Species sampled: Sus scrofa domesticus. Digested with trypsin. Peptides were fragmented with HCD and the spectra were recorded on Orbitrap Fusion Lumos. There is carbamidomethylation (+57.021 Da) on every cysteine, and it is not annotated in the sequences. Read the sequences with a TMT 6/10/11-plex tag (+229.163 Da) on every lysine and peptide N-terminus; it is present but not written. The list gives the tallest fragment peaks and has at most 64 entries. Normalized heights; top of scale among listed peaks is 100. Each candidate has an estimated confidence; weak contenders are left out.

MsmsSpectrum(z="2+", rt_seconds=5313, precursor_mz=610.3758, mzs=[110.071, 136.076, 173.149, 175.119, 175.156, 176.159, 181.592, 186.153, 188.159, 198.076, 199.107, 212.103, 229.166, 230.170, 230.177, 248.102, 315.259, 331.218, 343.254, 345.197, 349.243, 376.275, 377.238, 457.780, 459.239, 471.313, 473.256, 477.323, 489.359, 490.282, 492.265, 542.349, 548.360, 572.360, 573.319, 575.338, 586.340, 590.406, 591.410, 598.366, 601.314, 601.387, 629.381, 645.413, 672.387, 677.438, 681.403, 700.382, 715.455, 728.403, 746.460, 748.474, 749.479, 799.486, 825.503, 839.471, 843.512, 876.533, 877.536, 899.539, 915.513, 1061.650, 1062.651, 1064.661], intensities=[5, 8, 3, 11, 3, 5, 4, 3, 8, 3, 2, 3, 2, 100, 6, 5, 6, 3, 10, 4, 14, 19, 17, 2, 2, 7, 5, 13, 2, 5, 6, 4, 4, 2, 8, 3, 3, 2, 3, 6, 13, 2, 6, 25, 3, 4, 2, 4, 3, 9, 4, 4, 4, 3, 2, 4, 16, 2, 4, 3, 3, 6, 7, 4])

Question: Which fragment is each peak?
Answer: 376.275 [y1], 477.323 [y2], 548.360 [y3], 645.413 [y4], 746.460 [y5], 843.512 [y6], 377.238 [b1], 575.338 [b3], 672.387 [b4], 825.503 [y6-H2O], 349.243 [a1], 230.170 [tag ion]

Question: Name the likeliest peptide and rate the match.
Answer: FPTPATK 99%

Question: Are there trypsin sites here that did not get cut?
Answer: Zero missed sites.

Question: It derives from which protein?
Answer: Protein phosphatase 1 regulatory subunit (A0A8D1TSZ1), residues 453 to 459; the same sequence is also encoded elsewhere (other genes: 33).

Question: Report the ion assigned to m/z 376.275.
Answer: The ion y1 accounts for m/z 376.275: the last residue (K), charge 1+.

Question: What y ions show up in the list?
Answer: y1, y2, y3, y4, y5 and y6.